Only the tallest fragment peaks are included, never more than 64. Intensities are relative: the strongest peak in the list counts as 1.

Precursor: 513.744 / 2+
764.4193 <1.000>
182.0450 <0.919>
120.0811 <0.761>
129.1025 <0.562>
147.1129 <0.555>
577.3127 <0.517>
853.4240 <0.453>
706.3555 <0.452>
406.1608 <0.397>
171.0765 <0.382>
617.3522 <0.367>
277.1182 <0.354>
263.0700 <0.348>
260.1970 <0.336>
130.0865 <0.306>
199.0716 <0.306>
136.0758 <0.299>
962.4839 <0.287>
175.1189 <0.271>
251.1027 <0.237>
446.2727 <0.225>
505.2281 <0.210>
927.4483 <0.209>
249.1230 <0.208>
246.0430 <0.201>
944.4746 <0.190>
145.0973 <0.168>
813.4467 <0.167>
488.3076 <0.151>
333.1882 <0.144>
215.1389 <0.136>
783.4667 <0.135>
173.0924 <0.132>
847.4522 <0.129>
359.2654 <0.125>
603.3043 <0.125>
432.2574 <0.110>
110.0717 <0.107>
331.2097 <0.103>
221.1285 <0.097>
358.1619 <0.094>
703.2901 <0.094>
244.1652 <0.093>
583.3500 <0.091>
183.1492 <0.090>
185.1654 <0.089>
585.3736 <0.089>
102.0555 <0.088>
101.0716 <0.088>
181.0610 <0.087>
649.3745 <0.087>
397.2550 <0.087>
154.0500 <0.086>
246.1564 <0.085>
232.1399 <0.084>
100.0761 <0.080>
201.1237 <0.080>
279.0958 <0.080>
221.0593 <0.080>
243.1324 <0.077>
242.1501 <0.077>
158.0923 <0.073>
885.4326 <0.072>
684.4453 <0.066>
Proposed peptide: DM[Oxidation]FEEVLK
Chance of being right: 0.99
Mods: oxidation on M2; Elemental formula: C45H71N9O16S; Intensity explained: 41%; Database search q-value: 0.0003; Residues the ladder does not order: D1-M2
Annotation: y1 at 147.1129, y2 at 260.1970, y3 at 359.2654, y4 at 488.3076, y5 at 617.3522, y6 at 764.4193, b2 at 263.0700, y1-H2O at 129.1025, y1-NH3 at 130.0865, y7-CH4SO at 847.4522, b2-CH4SO at 199.0716, b6-CH4SO at 703.2901, prec-NH3++ at 505.2281, internal EEV at 358.1619, internal FEE at 406.1608, Imm-E at 102.0555, Imm-F at 120.0811

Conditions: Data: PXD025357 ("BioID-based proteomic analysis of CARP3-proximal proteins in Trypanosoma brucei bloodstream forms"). The sample material stems from Trypanosoma brucei. Digested with trypsin. Spectra were acquired on Q Exactive. Fragments with a clear isotope pattern were recalculated as singly charged ions.